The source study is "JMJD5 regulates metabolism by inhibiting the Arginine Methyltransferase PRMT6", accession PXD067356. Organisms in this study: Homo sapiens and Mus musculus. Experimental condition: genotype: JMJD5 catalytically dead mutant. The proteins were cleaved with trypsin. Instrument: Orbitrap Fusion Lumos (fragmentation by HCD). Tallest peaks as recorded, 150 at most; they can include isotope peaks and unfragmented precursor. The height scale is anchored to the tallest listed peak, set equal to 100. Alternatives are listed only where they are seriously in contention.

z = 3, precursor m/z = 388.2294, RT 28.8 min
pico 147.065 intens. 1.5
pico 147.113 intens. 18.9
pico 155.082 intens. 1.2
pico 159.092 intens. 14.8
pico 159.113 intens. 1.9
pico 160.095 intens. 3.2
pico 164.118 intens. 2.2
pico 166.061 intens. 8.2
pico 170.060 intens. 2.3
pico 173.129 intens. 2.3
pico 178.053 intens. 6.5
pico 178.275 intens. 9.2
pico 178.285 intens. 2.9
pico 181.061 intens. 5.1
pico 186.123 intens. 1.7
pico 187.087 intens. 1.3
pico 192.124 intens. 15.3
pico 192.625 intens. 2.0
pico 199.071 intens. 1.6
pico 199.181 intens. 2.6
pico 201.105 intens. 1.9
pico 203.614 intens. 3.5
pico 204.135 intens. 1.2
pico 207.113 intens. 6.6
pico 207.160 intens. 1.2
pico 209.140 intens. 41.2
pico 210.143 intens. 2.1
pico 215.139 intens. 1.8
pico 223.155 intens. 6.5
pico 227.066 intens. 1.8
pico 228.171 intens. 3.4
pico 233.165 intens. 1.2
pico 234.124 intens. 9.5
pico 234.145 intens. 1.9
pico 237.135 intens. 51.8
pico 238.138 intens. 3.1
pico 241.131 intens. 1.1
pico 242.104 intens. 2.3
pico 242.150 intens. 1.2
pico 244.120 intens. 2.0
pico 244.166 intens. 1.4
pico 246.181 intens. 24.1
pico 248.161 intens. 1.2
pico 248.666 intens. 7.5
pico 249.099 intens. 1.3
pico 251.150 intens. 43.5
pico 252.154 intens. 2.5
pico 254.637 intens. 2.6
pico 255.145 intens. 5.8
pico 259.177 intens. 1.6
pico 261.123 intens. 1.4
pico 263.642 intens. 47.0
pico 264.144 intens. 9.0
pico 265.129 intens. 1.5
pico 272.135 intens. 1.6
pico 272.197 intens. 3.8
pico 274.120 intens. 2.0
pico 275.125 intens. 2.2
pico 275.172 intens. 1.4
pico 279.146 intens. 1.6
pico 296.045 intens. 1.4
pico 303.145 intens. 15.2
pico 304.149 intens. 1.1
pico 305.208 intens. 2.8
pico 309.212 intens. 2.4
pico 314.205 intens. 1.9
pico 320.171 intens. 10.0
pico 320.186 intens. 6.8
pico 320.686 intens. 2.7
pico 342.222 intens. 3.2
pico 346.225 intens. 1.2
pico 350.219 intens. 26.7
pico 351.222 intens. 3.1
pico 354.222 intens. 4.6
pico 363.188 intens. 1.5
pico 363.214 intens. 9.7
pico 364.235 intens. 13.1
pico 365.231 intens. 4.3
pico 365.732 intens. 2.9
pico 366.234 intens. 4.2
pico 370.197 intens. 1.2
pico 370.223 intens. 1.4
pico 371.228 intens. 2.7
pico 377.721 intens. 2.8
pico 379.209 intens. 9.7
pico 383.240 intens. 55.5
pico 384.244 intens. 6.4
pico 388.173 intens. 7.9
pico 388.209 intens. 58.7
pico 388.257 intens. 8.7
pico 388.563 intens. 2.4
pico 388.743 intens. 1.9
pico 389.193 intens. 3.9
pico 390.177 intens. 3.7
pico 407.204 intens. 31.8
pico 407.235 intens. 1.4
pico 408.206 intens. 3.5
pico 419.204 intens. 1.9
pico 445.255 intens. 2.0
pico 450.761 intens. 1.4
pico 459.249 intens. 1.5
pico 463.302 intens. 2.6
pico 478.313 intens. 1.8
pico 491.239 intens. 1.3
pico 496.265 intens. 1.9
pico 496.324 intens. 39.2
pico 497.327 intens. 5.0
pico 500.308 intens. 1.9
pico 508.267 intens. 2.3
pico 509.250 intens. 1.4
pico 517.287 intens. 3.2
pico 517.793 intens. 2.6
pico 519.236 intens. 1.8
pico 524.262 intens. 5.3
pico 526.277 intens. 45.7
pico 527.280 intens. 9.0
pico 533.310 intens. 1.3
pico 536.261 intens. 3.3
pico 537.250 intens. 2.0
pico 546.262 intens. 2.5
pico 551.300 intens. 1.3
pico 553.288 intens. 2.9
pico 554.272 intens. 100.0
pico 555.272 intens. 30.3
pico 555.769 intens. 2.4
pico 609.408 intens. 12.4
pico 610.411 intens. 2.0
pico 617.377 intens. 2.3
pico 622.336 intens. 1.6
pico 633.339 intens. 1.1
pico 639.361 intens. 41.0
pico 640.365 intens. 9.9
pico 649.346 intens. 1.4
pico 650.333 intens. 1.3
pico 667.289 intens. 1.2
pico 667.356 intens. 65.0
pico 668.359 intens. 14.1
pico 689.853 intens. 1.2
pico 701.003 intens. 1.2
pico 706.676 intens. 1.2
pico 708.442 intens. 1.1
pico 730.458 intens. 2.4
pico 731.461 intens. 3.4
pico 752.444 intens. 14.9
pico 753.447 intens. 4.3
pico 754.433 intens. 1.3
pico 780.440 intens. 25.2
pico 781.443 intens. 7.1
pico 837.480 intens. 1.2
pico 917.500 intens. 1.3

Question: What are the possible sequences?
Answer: YRSFLIHVK
Chance of being right: 99%

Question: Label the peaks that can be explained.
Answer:
y1	147.11
y2	246.18
y3	383.24
y3(2+)	192.12
y4	496.32
y4(2+)	248.67
y5	609.41
y5(2+)	305.21
y8(2+)	500.31
b2	320.17
b3	407.20
b4	554.27
b5	667.36
b6	780.44
b7	917.50
b7(2+)	459.25
y2-18	228.17
y3-18	365.23
y4-18	478.31
b2-17	303.15
b3-17	390.18
b4-18	536.26
b4-17	537.25
b5-18	649.35
b5-17	650.33
a3	379.21
a4	526.28
a5	639.36
a6	752.44
int. HV-28	209.14
int. IH-28	223.16
int. HV	237.14
int. IH	251.15
int. IHV	350.22
int. LIH	364.24
int. LIHV	463.30
y3(2+) 13C	192.63
int. HV-28 13C	210.14
int. HV 13C	238.14
int. IH 13C	252.15
b2-17 13C	304.15
int. IHV 13C	351.22
y3 13C	384.24
b3 13C	408.21
y4 13C	497.33
a4 13C	527.28
b4 13C	555.27
y5 13C	610.41
a5 13C	640.37
b5 13C	668.36
a6 13C	753.45
b6 13C	781.44

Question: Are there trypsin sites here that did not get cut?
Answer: Missed after R2; count 1.

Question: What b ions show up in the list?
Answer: b2, b3, b4, b5, b6 and b7.

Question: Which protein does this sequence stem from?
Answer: Dual E2 ubiquitin-conjugating enzyme/E3 ubiquitin-protein ligase BIRC6 (BIRC6, Q9NR09, Homo sapiens), residues 1217 to 1225; the same sequence is also encoded elsewhere (other genes: 1).

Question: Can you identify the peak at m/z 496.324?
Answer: At m/z 496.324 the ion is y4, which denotes the last 4 residues (IHVK), charge 1+.